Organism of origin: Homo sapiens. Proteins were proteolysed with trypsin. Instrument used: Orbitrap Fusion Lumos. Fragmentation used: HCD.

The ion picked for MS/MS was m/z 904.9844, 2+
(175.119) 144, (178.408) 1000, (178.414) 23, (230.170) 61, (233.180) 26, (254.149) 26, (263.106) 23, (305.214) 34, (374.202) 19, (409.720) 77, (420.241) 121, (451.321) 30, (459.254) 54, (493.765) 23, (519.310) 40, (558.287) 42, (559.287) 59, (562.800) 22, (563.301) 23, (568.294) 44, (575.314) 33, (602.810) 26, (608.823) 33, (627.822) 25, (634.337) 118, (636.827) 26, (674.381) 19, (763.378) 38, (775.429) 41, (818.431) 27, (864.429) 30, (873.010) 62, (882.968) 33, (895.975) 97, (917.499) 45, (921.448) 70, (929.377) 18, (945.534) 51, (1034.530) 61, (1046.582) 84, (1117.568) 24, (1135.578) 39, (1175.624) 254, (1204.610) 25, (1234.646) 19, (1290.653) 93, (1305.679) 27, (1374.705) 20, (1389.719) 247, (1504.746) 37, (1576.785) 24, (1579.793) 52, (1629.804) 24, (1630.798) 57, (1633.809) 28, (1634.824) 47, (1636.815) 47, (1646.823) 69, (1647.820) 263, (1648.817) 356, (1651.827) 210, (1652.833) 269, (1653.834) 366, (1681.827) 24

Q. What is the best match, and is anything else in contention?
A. [TMTpro]-DVDETGITVASLER 99%

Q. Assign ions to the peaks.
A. {"1175.624": "y11", "1389.719": "y13", "175.119": "y1", "420.241": "b1", "634.337": "b3", "895.975": "precursor-H2O²⁺", "1290.653": "y12", "1046.582": "y10", "921.448": "b6", "1034.530": "b7", "945.534": "y9", "558.287": "y5-NH3", "775.429": "y7", "519.310": "b2", "1135.578": "b8", "763.378": "b4", "305.214": "tag ion", "575.314": "y5", "864.429": "b5", "1305.679": "b10", "636.827": "y12-H2O²⁺", "1117.568": "b8-H2O", "1374.705": "b11-H2O", "1234.646": "b9", "674.381": "y6"}

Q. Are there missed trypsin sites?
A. No.

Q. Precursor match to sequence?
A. theoretical_mz=904.9817; error=+3.0 ppm.

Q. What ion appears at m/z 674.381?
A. The ion observed at m/z 674.381 is y6. It represents the last 6 residues (VASLER), charge 1+.

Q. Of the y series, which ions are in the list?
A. y1, y5, y6, y7, y9, y10, y11, y12 and y13.